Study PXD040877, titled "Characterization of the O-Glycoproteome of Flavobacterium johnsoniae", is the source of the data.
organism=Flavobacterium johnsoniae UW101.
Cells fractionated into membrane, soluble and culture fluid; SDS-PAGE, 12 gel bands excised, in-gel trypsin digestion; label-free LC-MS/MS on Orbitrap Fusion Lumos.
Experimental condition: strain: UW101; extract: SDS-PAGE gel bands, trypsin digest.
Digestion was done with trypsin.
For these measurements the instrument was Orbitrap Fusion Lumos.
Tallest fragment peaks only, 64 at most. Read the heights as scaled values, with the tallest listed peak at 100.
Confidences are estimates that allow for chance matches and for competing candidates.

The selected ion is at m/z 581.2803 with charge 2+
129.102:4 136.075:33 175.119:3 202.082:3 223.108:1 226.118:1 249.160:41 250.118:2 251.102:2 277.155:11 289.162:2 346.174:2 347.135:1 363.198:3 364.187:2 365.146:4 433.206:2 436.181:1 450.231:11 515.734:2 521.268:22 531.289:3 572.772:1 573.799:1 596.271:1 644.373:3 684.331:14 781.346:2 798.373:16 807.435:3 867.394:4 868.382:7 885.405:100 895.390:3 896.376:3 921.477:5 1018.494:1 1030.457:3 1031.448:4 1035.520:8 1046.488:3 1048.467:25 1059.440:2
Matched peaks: y1 175.119, y3 363.198, y4 450.231, y5 521.268, y6 684.331, y7 798.373, y8 885.405, y9 1048.467, b2 277.155, b3 364.187, y4-NH3 433.206, y8-H2O 867.394, y9-H2O 1030.457, y9-NH3 1031.448, y9-H2O(2+) 515.734, b3-H2O 346.174, b7-H2O 781.346, b8-H2O 868.382, a2 249.160, precursor-NH3(2+) 572.772, int(SN) 202.082, int(YS-CO) 223.108, int(YS) 251.102, int(YSN-H2O) 347.135, int(YSN) 365.146, int(SNYA) 436.181, immonium Y 136.075
Leading candidate: IYSNYASSTR [0.99]
Elemental formula: C50H76N14O18
Theoretical neutral mass: 1160.5462 Da
Share of listed intensity explained: 88%
Backbone bonds with an ion: 8 of 9
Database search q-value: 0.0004
Source protein: Uncharacterized protein (Fjoh_2051, A5FI91)
Species: Flavobacterium johnsoniae
Measured neutral mass: 1160.546 Da